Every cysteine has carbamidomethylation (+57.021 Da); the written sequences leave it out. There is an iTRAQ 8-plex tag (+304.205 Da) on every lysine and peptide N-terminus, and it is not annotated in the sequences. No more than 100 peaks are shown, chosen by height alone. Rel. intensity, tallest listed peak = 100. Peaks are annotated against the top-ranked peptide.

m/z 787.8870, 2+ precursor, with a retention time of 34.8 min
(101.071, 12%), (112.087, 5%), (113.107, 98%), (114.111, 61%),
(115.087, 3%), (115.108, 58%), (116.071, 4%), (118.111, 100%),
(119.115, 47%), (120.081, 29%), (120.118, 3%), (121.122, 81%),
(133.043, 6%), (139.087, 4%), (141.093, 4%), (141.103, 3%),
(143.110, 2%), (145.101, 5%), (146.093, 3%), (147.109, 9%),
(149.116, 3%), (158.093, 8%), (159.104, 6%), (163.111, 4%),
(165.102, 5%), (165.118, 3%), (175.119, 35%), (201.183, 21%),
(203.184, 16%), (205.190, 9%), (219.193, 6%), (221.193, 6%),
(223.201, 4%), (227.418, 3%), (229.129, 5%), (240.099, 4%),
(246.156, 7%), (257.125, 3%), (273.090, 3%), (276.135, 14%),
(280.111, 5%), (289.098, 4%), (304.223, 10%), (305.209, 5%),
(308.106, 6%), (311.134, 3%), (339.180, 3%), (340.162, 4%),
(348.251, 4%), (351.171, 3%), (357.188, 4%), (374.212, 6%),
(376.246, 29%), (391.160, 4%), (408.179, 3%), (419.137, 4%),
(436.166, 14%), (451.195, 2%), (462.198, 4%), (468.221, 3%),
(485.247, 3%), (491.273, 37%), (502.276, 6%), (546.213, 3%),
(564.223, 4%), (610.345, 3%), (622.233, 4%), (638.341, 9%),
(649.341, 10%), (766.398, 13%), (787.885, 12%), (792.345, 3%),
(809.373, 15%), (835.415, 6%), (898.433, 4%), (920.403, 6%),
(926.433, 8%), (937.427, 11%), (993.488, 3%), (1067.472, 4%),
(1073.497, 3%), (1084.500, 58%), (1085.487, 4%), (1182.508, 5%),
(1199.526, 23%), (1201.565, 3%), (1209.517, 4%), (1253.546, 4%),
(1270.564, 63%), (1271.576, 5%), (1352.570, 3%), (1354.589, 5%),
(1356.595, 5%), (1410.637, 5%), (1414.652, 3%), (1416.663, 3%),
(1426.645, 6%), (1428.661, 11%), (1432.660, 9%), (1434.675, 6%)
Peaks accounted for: 175.119 y1; 246.156 y2; 374.212 y3; 502.276 y4; 649.341 y5; 809.373 y6; 937.427 y7; 1084.500 y8; 1199.526 y9; 376.246 b1; 491.273 b2; 638.341 b3; 766.398 b4; 926.433 b5; 1073.497 b6; 1201.565 b7; 158.093 y1-NH3; 229.129 y2-NH3; 357.188 y3-NH3; 485.247 y4-NH3; 792.345 y6-NH3; 920.403 y7-NH3; 1067.472 y8-NH3; 1182.508 y9-NH3; 348.251 a1; 610.345 a3; 898.433 a5; 787.885 parent²⁺; 257.125 internal QQ; 276.135 internal FQ; 280.111 internal CF-CO; 289.098 internal QC; 308.106 internal CF; 391.160 internal DFQ; 436.166 internal FQC; 564.223 internal QCFQ; 101.071 Imm-Q; 112.087 Imm-R-NH3; 133.043 Imm-C(cam); 113.107 tag reporter; 114.111 tag reporter; 115.108 tag reporter; 118.111 tag reporter; 119.115 tag reporter; 120.118 tag reporter; 121.122 tag reporter
Hits:
#1 ADFQCFQQAR (confidence 99%)
Modified residues: only the fixed ones
Calculated mass: 1573.7614 Da
Error: -1.2 ppm
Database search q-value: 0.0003
Stretches of unproven order: none

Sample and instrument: Taxon: Capra hircus. Ovarian proteins extracted, trypsin digested, iTRAQ labelled and pooled; Easy-nLC 1200 C18 nano-LC (60 min gradient) coupled to Orbitrap Exploris 480, nano-ESI positive, data-dependent acquisition with HCD. The proteins were cleaved with trypsin.